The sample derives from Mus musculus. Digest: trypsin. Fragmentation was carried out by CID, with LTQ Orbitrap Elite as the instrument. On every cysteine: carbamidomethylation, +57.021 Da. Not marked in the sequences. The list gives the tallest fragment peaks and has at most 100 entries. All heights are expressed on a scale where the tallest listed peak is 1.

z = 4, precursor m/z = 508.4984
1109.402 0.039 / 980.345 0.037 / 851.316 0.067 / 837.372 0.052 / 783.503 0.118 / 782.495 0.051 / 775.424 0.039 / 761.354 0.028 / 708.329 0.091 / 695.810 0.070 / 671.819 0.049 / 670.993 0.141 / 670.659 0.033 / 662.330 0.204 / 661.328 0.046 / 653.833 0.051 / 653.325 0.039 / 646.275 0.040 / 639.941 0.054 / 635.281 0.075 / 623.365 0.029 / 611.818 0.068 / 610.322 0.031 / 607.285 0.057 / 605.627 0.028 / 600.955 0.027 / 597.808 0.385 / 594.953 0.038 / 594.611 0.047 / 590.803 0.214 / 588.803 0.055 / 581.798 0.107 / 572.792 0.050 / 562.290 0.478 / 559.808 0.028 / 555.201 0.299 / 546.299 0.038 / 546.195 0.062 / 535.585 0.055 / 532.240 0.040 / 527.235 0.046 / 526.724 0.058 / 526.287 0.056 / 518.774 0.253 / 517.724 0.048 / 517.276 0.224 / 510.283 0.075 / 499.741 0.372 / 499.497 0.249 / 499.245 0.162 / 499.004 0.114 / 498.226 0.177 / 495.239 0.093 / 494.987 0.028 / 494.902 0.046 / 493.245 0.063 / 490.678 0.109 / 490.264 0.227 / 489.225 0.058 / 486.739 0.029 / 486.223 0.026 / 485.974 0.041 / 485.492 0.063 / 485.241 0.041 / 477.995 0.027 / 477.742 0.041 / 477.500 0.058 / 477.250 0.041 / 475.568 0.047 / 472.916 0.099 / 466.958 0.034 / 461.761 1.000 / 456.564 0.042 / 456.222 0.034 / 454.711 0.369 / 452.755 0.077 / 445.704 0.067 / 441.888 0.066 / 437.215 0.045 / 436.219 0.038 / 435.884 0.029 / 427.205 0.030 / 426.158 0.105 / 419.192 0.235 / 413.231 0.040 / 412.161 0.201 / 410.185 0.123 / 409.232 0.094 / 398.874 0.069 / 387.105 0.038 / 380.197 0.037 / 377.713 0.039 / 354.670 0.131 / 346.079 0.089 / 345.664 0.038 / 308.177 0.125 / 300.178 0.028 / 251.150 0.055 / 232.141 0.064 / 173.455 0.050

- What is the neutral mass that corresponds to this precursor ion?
  From (m/z − 1.00728) × 4 we get 2029.964 Da.

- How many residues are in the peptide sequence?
  18 amino acid residues.

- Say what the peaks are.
  409.232,y3
510.283,y4
623.365,y5
490.264,y8^2
518.774,y9^2
562.290,y10^2
597.808,y11^2
398.874,y11^3
662.330,y12^2
441.888,y12^3
475.568,y13^3
486.739,y17^4
607.285,b5
708.329,b6
354.670,b6^2
837.372,b7
419.192,b7^2
454.711,b8^2
498.226,b9^2
761.354,b14^2
588.803,y11-H2O^2
653.325,y12-H2O^2
345.664,b6-H2O^2
410.185,b7-H2O^2
445.704,b8-H2O^2
489.225,b9-H2O^2
646.275,b12-H2O^2
695.810,b13-H2O^2

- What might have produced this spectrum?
  SRAEYTEASGPCVLTPHR
Posterior probability: 99%
Competing matches: none